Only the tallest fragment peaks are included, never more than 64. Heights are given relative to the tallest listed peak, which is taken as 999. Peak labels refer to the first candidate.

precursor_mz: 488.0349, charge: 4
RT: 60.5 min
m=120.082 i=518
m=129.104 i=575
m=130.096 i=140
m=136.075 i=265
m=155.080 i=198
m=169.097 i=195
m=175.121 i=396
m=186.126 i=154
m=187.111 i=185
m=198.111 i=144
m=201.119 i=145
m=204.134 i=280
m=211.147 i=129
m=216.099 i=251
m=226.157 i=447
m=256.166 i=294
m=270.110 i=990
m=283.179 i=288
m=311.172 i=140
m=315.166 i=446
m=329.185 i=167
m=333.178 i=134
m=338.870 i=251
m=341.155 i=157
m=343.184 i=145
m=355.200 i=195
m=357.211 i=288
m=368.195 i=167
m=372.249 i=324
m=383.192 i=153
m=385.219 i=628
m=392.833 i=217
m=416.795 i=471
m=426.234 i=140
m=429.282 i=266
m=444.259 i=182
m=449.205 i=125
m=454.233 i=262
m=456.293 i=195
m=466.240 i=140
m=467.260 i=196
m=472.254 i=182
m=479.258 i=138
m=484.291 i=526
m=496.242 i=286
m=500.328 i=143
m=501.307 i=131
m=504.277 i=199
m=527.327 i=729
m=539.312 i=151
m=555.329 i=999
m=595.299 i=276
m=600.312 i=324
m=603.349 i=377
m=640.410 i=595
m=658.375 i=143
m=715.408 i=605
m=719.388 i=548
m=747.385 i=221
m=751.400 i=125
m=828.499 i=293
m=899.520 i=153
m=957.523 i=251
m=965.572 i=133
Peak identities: 429.28 [y4], 500.33 [y5], 658.38 [y7], 715.41 [y8], 828.50 [y9], 899.52 [y10], 385.22 [b3], 484.29 [b4], 555.33 [b5], 129.10 [y1-H2O], 368.20 [b3-NH3], 467.26 [b4-NH3], 456.29 [a4], 527.33 [a5], 216.10 [int(GGT)], 270.11 [int(PGD)], 283.18 [int(GPK)], 383.19 [int(LPGD)], 454.23 [int(PGDLA)]
Putative IDs:
1. RVEVALPGDLALGGTAGPKK (confidence 0.90)
Modified residues: none | Precursor mass error: -0.0 ppm | Intensity explained: 41% | Cleavages seen: 9 of 19 | Protein's organism: Corynebacterium glutamicum | Precursor neutral mass: 1948.110 Da | Order not shown by the fragments: R1-E3, L6-L10, G14-T15, G17-K20

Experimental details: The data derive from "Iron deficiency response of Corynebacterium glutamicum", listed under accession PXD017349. Organism(s): Corynebacterium glutamicum ATCC 13032. Sample conditions: strain: ATCC 13032; genotype: wild type; material: cells; medium: glucose minimal medium; time: late exponential phase; treatment: regular iron; dose: 36 µM iron. Proteins were proteolysed with trypsin. Which instrument? TripleTOF 6600.